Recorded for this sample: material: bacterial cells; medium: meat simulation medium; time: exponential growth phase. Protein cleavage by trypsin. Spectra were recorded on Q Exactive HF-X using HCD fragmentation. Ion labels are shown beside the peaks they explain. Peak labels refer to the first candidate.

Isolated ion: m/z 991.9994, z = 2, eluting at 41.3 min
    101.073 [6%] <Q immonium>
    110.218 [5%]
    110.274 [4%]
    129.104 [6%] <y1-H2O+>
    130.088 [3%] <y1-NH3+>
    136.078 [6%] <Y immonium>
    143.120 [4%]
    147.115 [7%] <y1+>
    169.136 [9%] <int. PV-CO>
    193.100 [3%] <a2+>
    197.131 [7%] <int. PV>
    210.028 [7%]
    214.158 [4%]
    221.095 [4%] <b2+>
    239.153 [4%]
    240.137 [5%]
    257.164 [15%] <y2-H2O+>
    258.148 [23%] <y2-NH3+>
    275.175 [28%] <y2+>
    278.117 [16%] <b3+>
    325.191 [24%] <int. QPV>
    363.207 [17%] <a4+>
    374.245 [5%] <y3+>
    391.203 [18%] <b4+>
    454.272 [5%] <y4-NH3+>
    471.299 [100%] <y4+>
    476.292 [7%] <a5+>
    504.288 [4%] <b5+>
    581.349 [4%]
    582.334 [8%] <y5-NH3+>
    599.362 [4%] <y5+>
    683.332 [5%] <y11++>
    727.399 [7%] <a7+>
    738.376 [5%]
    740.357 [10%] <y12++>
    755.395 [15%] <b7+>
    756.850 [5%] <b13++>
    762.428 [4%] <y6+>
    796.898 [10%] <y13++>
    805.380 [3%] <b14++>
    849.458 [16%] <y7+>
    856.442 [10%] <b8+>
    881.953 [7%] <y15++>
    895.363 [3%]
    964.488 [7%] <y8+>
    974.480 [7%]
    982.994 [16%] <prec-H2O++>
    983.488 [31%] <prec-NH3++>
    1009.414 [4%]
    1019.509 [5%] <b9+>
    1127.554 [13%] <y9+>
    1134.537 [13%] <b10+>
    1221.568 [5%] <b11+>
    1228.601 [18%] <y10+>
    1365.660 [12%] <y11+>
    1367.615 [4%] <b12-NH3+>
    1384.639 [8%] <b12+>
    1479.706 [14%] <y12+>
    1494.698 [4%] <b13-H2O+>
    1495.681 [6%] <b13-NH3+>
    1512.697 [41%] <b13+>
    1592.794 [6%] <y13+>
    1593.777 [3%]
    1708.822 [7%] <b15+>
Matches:
- GYGIINHTYDSYQPVQK (prob. 0.99)
Calculated mass: 1981.9534 Da
Precursor error: +15.6 ppm
Share of listed intensity explained: 91%
Bonds covered: 15 of 16
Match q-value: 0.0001
Protein: Large ribosomal subunit assembly factor BipA (typA, A0A1D2L7H3)
Organism: Brochothrix thermosphacta
Observed mass: 1981.984 Da